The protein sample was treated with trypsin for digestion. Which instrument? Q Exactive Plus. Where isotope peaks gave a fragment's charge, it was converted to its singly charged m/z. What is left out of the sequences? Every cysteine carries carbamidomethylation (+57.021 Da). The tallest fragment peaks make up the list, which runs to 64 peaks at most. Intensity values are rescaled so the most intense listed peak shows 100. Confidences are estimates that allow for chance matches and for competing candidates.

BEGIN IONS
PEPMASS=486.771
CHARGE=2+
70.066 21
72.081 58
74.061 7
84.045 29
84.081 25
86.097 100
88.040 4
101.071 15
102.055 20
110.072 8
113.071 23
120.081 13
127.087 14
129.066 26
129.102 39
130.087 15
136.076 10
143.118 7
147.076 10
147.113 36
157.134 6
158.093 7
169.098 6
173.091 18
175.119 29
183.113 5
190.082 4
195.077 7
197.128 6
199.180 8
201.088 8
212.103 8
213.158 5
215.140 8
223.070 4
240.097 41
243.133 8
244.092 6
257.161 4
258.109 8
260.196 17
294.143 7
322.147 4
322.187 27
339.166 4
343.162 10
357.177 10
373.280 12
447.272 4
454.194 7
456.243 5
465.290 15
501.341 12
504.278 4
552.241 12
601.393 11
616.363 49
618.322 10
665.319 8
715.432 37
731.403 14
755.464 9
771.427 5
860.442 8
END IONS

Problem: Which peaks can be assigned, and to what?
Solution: imm(V) = 72.081, imm(E-H2O) = 84.045, imm(K-NH3) = 84.081, imm(L/I) = 86.097, imm(D) = 88.040, imm(Q) = 101.071, a1 = 102.055, y1-H2O = 129.102, y1-NH3 = 130.087, y1 = 147.113, b2-H2O = 240.097, DQ internal = 244.092, b2 = 258.109, y2 = 260.196, b3-H2O = 339.166, QVD internal = 343.162, b3 = 357.177, y3 = 373.280, b4-H2O = 454.194, VDQL internal = 456.243, y4 = 501.341, y5 = 616.363, y6 = 715.432

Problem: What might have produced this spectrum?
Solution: {"EQVDQLLK": "almost certain, 99%"}

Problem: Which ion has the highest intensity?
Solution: m/z 86.097 is assigned as imm(L/I), that is, the immonium ion of leucine or isoleucine.

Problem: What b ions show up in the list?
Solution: b2 and b3.

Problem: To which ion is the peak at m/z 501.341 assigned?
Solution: The ion observed at m/z 501.341 is y4. It represents the last 4 residues (QLLK), charge 1+.